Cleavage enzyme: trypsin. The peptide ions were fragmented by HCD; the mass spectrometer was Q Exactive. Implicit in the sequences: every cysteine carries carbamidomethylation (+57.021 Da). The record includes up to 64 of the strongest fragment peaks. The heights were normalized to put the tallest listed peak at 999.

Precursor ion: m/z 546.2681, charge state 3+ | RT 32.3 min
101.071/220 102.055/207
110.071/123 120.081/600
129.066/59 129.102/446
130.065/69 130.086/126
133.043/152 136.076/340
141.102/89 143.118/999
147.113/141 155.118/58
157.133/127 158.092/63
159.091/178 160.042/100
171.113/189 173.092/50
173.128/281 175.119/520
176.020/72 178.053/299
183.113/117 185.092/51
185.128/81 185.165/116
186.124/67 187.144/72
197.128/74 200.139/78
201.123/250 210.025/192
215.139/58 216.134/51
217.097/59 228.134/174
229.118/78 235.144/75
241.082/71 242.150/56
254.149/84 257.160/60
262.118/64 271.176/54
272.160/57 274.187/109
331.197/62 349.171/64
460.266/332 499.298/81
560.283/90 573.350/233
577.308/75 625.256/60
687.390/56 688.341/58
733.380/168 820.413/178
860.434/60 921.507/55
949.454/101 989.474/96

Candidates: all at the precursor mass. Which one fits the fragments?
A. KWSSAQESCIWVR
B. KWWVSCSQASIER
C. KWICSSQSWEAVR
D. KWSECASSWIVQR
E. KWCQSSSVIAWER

KWSSAQESCIWVR, option A. Series b and y, matched ions: 10 for A, 2 for B, 3 for C, 2 for D and 2 for E.

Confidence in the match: almost certain, 99%
Fragment assignments:
- 175.119: y1
- 460.266: y3
- 573.350: y4
- 101.071: immonium Q
- 102.055: immonium E
- 820.413: y6
- 159.091: immonium W
- 733.380: y5
- 133.043: immonium C(cam)
- 274.187: y2
- 949.454: y7
- 560.283: b5
- 158.092: b2++
- 257.160: y2-NH3
- 688.341: b6